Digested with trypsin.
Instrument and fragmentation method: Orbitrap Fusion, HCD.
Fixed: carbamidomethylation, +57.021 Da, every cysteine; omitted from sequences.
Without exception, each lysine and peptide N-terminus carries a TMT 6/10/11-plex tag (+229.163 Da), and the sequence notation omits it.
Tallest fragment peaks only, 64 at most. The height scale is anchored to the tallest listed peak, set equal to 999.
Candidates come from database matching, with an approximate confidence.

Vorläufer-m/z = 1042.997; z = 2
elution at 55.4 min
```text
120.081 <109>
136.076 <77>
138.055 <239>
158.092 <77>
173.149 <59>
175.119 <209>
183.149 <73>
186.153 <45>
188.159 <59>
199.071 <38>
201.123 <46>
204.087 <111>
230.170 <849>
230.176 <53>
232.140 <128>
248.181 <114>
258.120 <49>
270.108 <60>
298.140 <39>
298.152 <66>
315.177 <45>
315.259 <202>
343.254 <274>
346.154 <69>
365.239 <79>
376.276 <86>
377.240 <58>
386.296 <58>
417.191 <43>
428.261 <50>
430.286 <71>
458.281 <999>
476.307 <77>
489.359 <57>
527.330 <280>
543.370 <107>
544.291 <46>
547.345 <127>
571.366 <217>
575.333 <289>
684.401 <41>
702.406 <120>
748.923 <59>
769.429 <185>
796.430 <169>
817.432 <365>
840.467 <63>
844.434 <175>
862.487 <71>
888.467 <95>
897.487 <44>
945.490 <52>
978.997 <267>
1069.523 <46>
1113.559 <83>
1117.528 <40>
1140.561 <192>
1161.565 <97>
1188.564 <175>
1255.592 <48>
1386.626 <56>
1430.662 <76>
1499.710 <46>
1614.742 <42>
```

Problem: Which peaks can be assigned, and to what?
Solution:
175.119 → y1
232.140 → y2
343.254 → b1
458.281 → b2
571.366 → b3
702.406 → b4
817.432 → b5
888.467 → b6
945.490 → b7
1161.565 → b9
158.092 → y1-NH3
315.177 → y3-CH4SO
428.261 → y4-CH4SO
527.330 → y5-CH4SO
684.401 → b4-H2O
1430.662 → b12-CH4SO
315.259 → a1
430.286 → a2
543.370 → a3
230.170 → tag ion

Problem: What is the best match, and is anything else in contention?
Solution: LDLMDAGTDAM(ox)DVLM(ox)GR [99%]